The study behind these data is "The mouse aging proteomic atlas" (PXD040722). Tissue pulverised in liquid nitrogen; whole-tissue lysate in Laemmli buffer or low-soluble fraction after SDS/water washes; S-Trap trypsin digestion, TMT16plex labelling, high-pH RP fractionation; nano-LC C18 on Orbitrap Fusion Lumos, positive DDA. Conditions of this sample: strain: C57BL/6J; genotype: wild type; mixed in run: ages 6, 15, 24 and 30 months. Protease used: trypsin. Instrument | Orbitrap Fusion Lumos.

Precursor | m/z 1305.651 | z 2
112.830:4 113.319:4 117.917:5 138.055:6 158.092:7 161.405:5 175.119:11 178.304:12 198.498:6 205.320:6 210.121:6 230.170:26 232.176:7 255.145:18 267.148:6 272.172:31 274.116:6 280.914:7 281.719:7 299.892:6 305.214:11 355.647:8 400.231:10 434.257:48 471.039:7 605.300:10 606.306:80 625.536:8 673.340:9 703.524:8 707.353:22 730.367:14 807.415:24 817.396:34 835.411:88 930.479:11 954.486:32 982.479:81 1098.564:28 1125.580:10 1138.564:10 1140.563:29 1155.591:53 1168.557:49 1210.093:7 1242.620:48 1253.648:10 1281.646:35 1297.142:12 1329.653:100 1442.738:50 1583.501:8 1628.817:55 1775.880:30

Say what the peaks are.
158.092: y1-NH3
175.119: y1
255.145: y2-NH3
272.172: y2
305.214: tag ion
400.231: y3
434.257: b1
606.306: b3
673.340: y5
707.353: b4
730.367: y6
807.415: a5
817.396: y7
835.411: b5
930.479: y8
954.486: a6
982.479: b6
1098.564: y10
1138.564: y11-NH3
1140.563: a7
1155.591: y11
1168.557: b7
1242.620: y12
1253.648: a8
1281.646: b8
1297.142: p-NH3(2+)
1329.653: y13
1442.738: y14
1628.817: y15
1775.880: y16

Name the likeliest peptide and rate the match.
[TMTpro]-EGDTQFWLSSGPALSGSWQPR, 0.99

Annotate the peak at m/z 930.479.
m/z 930.479 is labelled y8, which refers to the last 8 residues (LSGSWQPR), charge 1+.

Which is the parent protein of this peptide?
CD109 antigen (Cd109, Q8R422), residues 1120 to 1140.